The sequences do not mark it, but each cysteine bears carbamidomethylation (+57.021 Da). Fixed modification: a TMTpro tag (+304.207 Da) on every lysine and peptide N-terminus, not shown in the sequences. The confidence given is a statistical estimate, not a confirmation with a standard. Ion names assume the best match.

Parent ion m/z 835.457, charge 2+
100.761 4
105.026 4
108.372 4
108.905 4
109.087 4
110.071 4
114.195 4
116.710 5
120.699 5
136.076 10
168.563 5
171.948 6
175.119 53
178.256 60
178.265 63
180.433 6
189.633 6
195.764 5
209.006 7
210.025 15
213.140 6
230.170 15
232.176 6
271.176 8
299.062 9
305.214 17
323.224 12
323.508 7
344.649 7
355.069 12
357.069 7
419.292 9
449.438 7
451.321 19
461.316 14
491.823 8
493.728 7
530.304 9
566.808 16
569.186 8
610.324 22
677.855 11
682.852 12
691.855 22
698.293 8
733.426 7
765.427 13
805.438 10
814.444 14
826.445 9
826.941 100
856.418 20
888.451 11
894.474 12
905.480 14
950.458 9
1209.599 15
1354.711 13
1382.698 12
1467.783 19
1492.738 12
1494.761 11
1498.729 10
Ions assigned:
- y1, 175.12
- y6, 765.43
- y7, 894.47
- y9, 1209.60
- b1, 461.32
- b4, 905.48
- b6^2, 566.81
- b7^2, 610.32
- b8, 1382.70
- b8^2, 691.86
- y2-17, 271.18
- b4-17, 888.45
- b8-18^2, 682.85
- a8, 1354.71
- precursor-18^2, 826.45
- precursor-17^2, 826.94
- imm Y, 136.08
- whole tag, 305.21
Match: RWEEVQSYIR 99%
Molecular formula: C69[13C]7H117N19[15N]2O21
Theoretical neutral mass: 1668.8908 Da
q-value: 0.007
Protein's organism: Mus musculus

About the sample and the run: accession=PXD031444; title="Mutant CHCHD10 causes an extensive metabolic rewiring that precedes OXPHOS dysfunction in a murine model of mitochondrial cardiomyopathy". Species: Mus musculus. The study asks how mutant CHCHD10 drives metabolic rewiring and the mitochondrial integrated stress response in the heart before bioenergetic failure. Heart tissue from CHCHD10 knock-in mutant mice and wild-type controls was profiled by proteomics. The sample: material: heart. Peptides were generated by digestion with trypsin. Instrument and fragmentation method: Orbitrap Fusion Lumos, HCD.